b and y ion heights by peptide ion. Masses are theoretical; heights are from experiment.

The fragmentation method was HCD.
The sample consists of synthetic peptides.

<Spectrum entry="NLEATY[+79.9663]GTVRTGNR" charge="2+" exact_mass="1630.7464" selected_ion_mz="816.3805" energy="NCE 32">
<ms2>
<p mz="1457.642" intensity="12" ann="b13"/>
<p mz="1404.627" intensity="24" ann="y12"/>
<p mz="1275.584" intensity="41" ann="y11"/>
<p mz="1204.547" intensity="38" ann="y10"/>
<p mz="1185.530" intensity="18" ann="b10"/>
<p mz="1103.499" intensity="30" ann="y9"/>
<p mz="860.470" intensity="34" ann="y8"/>
<p mz="829.313" intensity="4" ann="b7"/>
<p mz="803.448" intensity="7" ann="y7"/>
<p mz="772.291" intensity="5" ann="b6"/>
<p mz="759.359" intensity="57" ann="y13++"/>
<p mz="702.817" intensity="67" ann="y12++"/>
<p mz="702.401" intensity="12" ann="y6"/>
<p mz="638.296" intensity="100" ann="y11++"/>
<p mz="603.332" intensity="20" ann="y5"/>
<p mz="602.777" intensity="27" ann="y10++"/>
<p mz="552.253" intensity="10" ann="y9++"/>
<p mz="529.262" intensity="4" ann="b5"/>
<p mz="447.231" intensity="48" ann="y4"/>
<p mz="430.738" intensity="32" ann="y8++"/>
<p mz="428.214" intensity="20" ann="b4"/>
<p mz="402.228" intensity="4" ann="y7++"/>
<p mz="357.177" intensity="52" ann="b3"/>
<p mz="346.183" intensity="21" ann="y3"/>
<p mz="289.162" intensity="9" ann="y2"/>
<p mz="228.134" intensity="84" ann="b2"/>
<p mz="175.119" intensity="34" ann="y1"/>
</ms2>
</Spectrum>

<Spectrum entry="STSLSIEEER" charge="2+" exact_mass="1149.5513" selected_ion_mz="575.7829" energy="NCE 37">
<ms2>
<p mz="962.479" intensity="37" ann="y8"/>
<p mz="875.447" intensity="20" ann="y7"/>
<p mz="762.363" intensity="100" ann="y6"/>
<p mz="675.331" intensity="25" ann="y5"/>
<p mz="562.247" intensity="26" ann="y4"/>
<p mz="433.204" intensity="12" ann="y3"/>
<p mz="304.162" intensity="19" ann="y2"/>
<p mz="276.119" intensity="6" ann="b3"/>
<p mz="189.087" intensity="14" ann="b2"/>
<p mz="175.119" intensity="17" ann="y1"/>
</ms2>
</Spectrum>

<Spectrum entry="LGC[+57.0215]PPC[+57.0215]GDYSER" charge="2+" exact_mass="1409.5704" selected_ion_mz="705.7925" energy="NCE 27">
<ms2>
<p mz="1080.442" intensity="32" ann="y9"/>
<p mz="983.389" intensity="14" ann="y8"/>
<p mz="886.336" intensity="2" ann="y7"/>
<p mz="726.305" intensity="3" ann="y6"/>
<p mz="620.740" intensity="9" ann="y10++"/>
<p mz="554.257" intensity="2" ann="y4"/>
<p mz="540.724" intensity="100" ann="y9++"/>
<p mz="492.198" intensity="8" ann="y8++"/>
<p mz="331.143" intensity="11" ann="b3"/>
</ms2>
</Spectrum>

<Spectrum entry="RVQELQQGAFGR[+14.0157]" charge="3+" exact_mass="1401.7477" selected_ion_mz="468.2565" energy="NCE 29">
<ms2>
<p mz="939.501" intensity="1" ann="b8"/>
<p mz="882.479" intensity="2" ann="b7"/>
<p mz="777.400" intensity="11" ann="y7"/>
<p mz="754.421" intensity="32" ann="b6"/>
<p mz="649.342" intensity="50" ann="y6"/>
<p mz="626.362" intensity="63" ann="b5"/>
<p mz="521.283" intensity="79" ann="y5"/>
<p mz="513.278" intensity="100" ann="b4"/>
<p mz="470.254" intensity="8" ann="b8++"/>
<p mz="464.262" intensity="18" ann="y4"/>
<p mz="441.743" intensity="2" ann="b7++"/>
<p mz="393.224" intensity="26" ann="y3"/>
<p mz="384.235" intensity="19" ann="b3"/>
<p mz="377.714" intensity="2" ann="b6++"/>
<p mz="313.685" intensity="6" ann="b5++"/>
<p mz="257.143" intensity="5" ann="b4++"/>
<p mz="256.177" intensity="5" ann="b2"/>
<p mz="246.156" intensity="14" ann="y2"/>
<p mz="189.135" intensity="7" ann="y1"/>
</ms2>
</Spectrum>

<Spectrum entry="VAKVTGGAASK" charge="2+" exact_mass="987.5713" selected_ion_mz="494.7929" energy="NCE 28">
<ms2>
<p mz="889.510" intensity="5" ann="y10"/>
<p mz="842.473" intensity="4" ann="b10"/>
<p mz="818.473" intensity="18" ann="y9"/>
<p mz="755.441" intensity="2" ann="b9"/>
<p mz="690.378" intensity="61" ann="y8"/>
<p mz="684.404" intensity="1" ann="b8"/>
<p mz="591.310" intensity="73" ann="y7"/>
<p mz="499.324" intensity="5" ann="b5"/>
<p mz="490.262" intensity="20" ann="y6"/>
<p mz="445.259" intensity="49" ann="y10++"/>
<p mz="433.241" intensity="4" ann="y5"/>
<p mz="409.740" intensity="100" ann="y9++"/>
<p mz="398.276" intensity="33" ann="b4"/>
<p mz="305.182" intensity="4" ann="y3"/>
<p mz="299.208" intensity="18" ann="b3"/>
<p mz="234.145" intensity="10" ann="y2"/>
<p mz="171.113" intensity="12" ann="b2"/>
<p mz="147.113" intensity="10" ann="y1"/>
</ms2>
</Spectrum>

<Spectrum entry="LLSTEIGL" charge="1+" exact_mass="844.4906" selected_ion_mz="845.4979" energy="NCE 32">
<ms2>
<p mz="714.403" intensity="5" ann="b7"/>
<p mz="657.382" intensity="11" ann="b6"/>
<p mz="544.298" intensity="100" ann="b5"/>
<p mz="532.298" intensity="4" ann="y5"/>
<p mz="415.255" intensity="9" ann="b4"/>
<p mz="314.207" intensity="26" ann="b3"/>
<p mz="302.207" intensity="30" ann="y3"/>
<p mz="227.175" intensity="70" ann="b2"/>
<p mz="189.123" intensity="15" ann="y2"/>
<p mz="132.102" intensity="2" ann="y1"/>
</ms2>
</Spectrum>

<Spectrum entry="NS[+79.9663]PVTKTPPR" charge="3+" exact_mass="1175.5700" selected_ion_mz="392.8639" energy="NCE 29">
<ms2>
<p mz="699.415" intensity="22" ann="y6"/>
<p mz="598.367" intensity="12" ann="y5"/>
<p mz="531.771" intensity="2" ann="y9++"/>
<p mz="478.170" intensity="2" ann="b4"/>
<p mz="470.272" intensity="34" ann="y4"/>
<p mz="448.272" intensity="14" ann="y8++"/>
<p mz="399.745" intensity="14" ann="y7++"/>
<p mz="369.224" intensity="100" ann="y3"/>
<p mz="350.211" intensity="8" ann="y6++"/>
<p mz="299.687" intensity="5" ann="y5++"/>
<p mz="282.049" intensity="5" ann="b2"/>
<p mz="272.172" intensity="33" ann="y2"/>
<p mz="235.640" intensity="5" ann="y4++"/>
<p mz="185.116" intensity="19" ann="y3++"/>
<p mz="175.119" intensity="22" ann="y1"/>
</ms2>
</Spectrum>

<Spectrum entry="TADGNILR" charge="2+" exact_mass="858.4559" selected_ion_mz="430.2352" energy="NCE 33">
<ms2>
<p mz="758.416" intensity="26" ann="y7"/>
<p mz="687.378" intensity="100" ann="y6"/>
<p mz="572.352" intensity="57" ann="y5"/>
<p mz="515.330" intensity="6" ann="y4"/>
<p mz="401.287" intensity="8" ann="y3"/>
<p mz="288.203" intensity="9" ann="y2"/>
<p mz="288.119" intensity="3" ann="b3"/>
<p mz="175.119" intensity="40" ann="y1"/>
<p mz="173.092" intensity="60" ann="b2"/>
</ms2>
</Spectrum>

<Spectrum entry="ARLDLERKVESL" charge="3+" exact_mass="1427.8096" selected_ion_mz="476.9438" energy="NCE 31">
<ms2>
<p mz="860.484" intensity="2" ann="y7"/>
<p mz="698.383" intensity="7" ann="b6"/>
<p mz="649.365" intensity="50" ann="b11++"/>
<p mz="605.849" intensity="100" ann="b10++"/>
<p mz="601.343" intensity="3" ann="y10++"/>
<p mz="569.341" intensity="6" ann="b5"/>
<p mz="541.327" intensity="17" ann="b9++"/>
<p mz="491.793" intensity="23" ann="b8++"/>
<p mz="487.287" intensity="20" ann="y8++"/>
<p mz="456.257" intensity="54" ann="b4"/>
<p mz="430.745" intensity="3" ann="y7++"/>
<p mz="427.746" intensity="10" ann="b7++"/>
<p mz="366.224" intensity="6" ann="y6++"/>
<p mz="228.632" intensity="2" ann="b4++"/>
<p mz="228.146" intensity="4" ann="b2"/>
<p mz="219.134" intensity="32" ann="y2"/>
<p mz="132.102" intensity="34" ann="y1"/>
</ms2>
</Spectrum>

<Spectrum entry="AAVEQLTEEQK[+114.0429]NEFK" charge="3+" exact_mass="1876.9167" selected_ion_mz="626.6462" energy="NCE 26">
<ms2>
<p mz="1507.739" intensity="1" ann="y11"/>
<p mz="1379.680" intensity="11" ann="y10"/>
<p mz="1266.596" intensity="30" ann="y9"/>
<p mz="1165.548" intensity="21" ann="y8"/>
<p mz="1036.506" intensity="23" ann="y7"/>
<p mz="971.468" intensity="2" ann="b9"/>
<p mz="907.463" intensity="17" ann="y6"/>
<p mz="903.947" intensity="15" ann="y14++"/>
<p mz="868.429" intensity="90" ann="y13++"/>
<p mz="842.425" intensity="3" ann="b8"/>
<p mz="818.894" intensity="100" ann="y12++"/>
<p mz="792.879" intensity="3" ann="b13++"/>
<p mz="779.405" intensity="23" ann="y5"/>
<p mz="754.373" intensity="53" ann="y11++"/>
<p mz="728.357" intensity="1" ann="b12++"/>
<p mz="713.383" intensity="2" ann="b7"/>
<p mz="690.344" intensity="43" ann="y10++"/>
<p mz="633.802" intensity="41" ann="y9++"/>
<p mz="612.335" intensity="6" ann="b6"/>
<p mz="583.278" intensity="14" ann="y8++"/>
<p mz="537.267" intensity="25" ann="y4"/>
<p mz="518.757" intensity="6" ann="y7++"/>
<p mz="499.251" intensity="6" ann="b5"/>
<p mz="454.235" intensity="12" ann="y6++"/>
<p mz="423.224" intensity="7" ann="y3"/>
<p mz="390.206" intensity="3" ann="y5++"/>
<p mz="371.193" intensity="16" ann="b4"/>
<p mz="294.181" intensity="26" ann="y2"/>
<p mz="242.150" intensity="30" ann="b3"/>
<p mz="147.113" intensity="12" ann="y1"/>
<p mz="143.081" intensity="51" ann="b2"/>
</ms2>
</Spectrum>

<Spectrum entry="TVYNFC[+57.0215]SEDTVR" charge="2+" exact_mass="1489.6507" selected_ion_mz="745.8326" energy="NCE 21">
<ms2>
<p mz="1290.542" intensity="38" ann="y10"/>
<p mz="1127.479" intensity="27" ann="y9"/>
<p mz="1116.430" intensity="1" ann="b9"/>
<p mz="1013.436" intensity="28" ann="y8"/>
<p mz="1001.403" intensity="1" ann="b8"/>
<p mz="866.367" intensity="37" ann="y7"/>
<p mz="785.329" intensity="2" ann="b6"/>
<p mz="706.337" intensity="18" ann="y6"/>
<p mz="695.309" intensity="3" ann="y11++"/>
<p mz="645.775" intensity="100" ann="y10++"/>
<p mz="625.298" intensity="10" ann="b5"/>
<p mz="619.305" intensity="5" ann="y5"/>
<p mz="564.243" intensity="4" ann="y9++"/>
<p mz="507.221" intensity="4" ann="y8++"/>
<p mz="490.262" intensity="6" ann="y4"/>
<p mz="478.230" intensity="7" ann="b4"/>
<p mz="375.235" intensity="3" ann="y3"/>
<p mz="364.187" intensity="9" ann="b3"/>
<p mz="274.187" intensity="2" ann="y2"/>
<p mz="201.123" intensity="29" ann="b2"/>
<p mz="175.119" intensity="5" ann="y1"/>
</ms2>
</Spectrum>